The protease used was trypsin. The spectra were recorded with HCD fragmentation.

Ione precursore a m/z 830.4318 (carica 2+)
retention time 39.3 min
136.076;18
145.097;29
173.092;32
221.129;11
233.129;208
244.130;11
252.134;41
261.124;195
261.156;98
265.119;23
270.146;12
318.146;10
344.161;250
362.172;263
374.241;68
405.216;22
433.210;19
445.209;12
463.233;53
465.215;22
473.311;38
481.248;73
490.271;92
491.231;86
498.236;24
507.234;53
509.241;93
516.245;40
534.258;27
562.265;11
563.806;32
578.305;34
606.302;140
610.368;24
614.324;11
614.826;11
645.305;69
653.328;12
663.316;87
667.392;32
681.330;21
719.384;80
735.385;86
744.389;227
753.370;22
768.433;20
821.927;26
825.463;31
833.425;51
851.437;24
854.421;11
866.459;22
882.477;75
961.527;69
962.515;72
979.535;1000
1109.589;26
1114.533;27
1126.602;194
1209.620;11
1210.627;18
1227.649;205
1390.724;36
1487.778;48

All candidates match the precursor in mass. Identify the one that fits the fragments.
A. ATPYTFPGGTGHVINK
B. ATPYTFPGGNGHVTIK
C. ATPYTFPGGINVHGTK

The answer is A. For the b and y ions, the match counts are 22 for A, 17 for B and 17 for C.

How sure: 99%
Peak assignments:
136.08 → Imm-Y
145.10 → a_2
173.09 → b_2
233.13 → internal PY-CO
244.13 → y_2-NH3
252.13 → b_3-H2O
261.12 → internal PY
261.16 → y_2
265.12 → internal YT
270.15 → b_3
344.16 → internal TPY-H2O
362.17 → internal TPY
374.24 → y_3
405.22 → a_4
433.21 → b_4
473.31 → y_4
490.27 → y_10++
507.23 → internal PGGTGH
509.24 → internal PYTF
516.25 → b_5-H2O
534.26 → b_5
563.81 → y_11++
610.37 → y_5
614.32 → y_12++
614.83 → y_12++ isotope
653.33 → a_6
663.32 → b_6-H2O
667.39 → y_6
681.33 → b_6
735.39 → y_14-H2O++
744.39 → y_14++
768.43 → y_7
821.93 → prec-NH3++
825.46 → y_8
882.48 → y_9
961.53 → y_10-H2O
962.52 → y_10-NH3
979.54 → y_10
1109.59 → y_11-NH3
1126.60 → y_11
1210.63 → y_12-NH3
1227.65 → y_12
1390.72 → y_13
1487.78 → y_14